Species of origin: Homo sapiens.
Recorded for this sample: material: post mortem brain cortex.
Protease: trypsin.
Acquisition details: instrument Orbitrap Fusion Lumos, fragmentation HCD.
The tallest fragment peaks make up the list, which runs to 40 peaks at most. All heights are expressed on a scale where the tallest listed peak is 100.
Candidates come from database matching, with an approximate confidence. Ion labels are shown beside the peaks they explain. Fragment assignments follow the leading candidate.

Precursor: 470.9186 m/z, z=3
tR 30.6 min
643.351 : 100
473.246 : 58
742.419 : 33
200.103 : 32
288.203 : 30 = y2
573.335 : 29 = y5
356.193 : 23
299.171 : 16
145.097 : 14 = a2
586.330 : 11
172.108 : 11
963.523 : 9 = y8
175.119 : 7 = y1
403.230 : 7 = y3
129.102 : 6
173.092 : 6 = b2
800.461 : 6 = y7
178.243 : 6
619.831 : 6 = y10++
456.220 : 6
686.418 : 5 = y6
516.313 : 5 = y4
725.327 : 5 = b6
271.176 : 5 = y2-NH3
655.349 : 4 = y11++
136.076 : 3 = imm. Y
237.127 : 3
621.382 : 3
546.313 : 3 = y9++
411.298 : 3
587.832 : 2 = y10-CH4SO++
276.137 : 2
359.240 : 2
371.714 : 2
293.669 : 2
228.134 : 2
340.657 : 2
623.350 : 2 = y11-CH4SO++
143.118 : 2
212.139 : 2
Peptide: TAM(ox)KYNLGLDLR (very high)
Modified residues: oxidation on M3; Theoretical neutral mass: 1409.7337 Da; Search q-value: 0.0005; Neutral mass: 1409.734 Da; Residues whose order the peaks leave open: none